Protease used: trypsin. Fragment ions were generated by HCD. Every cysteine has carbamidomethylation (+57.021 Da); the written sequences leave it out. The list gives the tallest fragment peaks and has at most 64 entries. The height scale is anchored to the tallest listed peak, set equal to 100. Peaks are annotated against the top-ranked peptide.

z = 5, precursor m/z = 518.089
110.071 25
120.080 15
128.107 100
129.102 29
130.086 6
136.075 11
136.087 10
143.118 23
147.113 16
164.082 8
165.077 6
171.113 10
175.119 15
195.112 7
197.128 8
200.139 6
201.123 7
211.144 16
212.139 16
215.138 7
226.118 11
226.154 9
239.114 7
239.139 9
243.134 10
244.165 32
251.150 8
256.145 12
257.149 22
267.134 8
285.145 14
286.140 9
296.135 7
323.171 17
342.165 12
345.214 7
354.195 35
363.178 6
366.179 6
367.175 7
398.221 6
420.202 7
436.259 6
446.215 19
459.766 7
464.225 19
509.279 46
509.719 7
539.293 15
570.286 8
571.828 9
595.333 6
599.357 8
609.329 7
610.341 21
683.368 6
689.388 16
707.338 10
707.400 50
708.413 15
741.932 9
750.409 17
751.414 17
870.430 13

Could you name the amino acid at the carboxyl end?
K = lysine.

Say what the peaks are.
{"147.113": "y1 +K", "244.165": "y2 +P", "345.214": "y3 +T", "539.293": "y5 +GH", "610.341": "y6 +A", "354.195": "y7²⁺ +P", "571.828": "y11²⁺", "285.145": "b2 +[+42.0106]-IE", "342.165": "b3 +G", "570.286": "b5 +LD", "683.368": "b6 +I", "609.329": "b10²⁺", "129.102": "y1-H2O", "130.086": "y1-NH3", "226.154": "y2-H2O", "267.134": "b2-H2O", "128.107": "a1", "257.149": "a2", "226.118": "int. PAG", "286.140": "int. GLD", "296.135": "int. GHT", "323.171": "int. PPQ", "363.178": "int. PAGH", "366.179": "int. DIH", "367.175": "int. AGHT", "398.221": "int. IHF", "436.259": "int. PPQL", "464.225": "int. PAGHT", "110.071": "Imm-H", "120.080": "Imm-F"}

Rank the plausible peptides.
{"[+42.0106]-IEGLDIHFIHVKPPQLPAGHTPK": "99%"}

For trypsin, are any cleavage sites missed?
Zero.

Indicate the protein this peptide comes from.
Epoxide hydrolase 1 (EPHX1, P07099), residues 120 to 142.